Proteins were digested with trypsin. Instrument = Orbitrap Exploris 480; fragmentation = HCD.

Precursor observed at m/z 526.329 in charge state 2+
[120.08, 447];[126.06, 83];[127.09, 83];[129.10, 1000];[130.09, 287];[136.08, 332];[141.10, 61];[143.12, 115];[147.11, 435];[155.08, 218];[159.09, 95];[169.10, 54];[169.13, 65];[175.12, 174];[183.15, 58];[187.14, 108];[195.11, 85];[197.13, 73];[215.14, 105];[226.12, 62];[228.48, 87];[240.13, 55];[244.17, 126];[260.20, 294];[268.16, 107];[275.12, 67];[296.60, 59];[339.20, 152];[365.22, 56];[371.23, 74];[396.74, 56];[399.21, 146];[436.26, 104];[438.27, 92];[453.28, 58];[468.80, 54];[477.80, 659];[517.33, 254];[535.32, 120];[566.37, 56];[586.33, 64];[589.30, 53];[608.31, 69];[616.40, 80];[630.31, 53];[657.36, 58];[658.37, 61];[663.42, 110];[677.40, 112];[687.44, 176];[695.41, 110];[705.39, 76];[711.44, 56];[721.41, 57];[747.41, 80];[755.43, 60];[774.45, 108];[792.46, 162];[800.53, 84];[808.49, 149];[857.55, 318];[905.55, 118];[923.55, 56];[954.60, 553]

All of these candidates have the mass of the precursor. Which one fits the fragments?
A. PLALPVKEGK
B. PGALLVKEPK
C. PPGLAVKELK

Which one? C, PPGLAVKELK. b and y ions that find a matching peak: 5 for A, 10 for B and 18 for C.

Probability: 99%
Peak labels: 127.09 is int PG-28; 129.10 is y1-18; 130.09 is y1-17; 147.11 is y1; 155.08 is int PG; 195.11 is b2; 260.20 is y2; 268.16 is int PGL; 339.20 is int PGLA; 365.22 is b4; 371.23 is y3-18; 396.74 is b8(2+); 436.26 is b5; 438.27 is int PGLAV; 453.28 is b9(2+); 468.80 is y9-18(2+); 477.80 is y9(2+); 517.33 is y4; 535.32 is b6; 566.37 is int PGLAVK; 616.40 is y5; 663.42 is b7; 687.44 is y6; 774.45 is b8-18; 792.46 is b8; 800.53 is y7; 857.55 is y8; 905.55 is b9; 954.60 is y9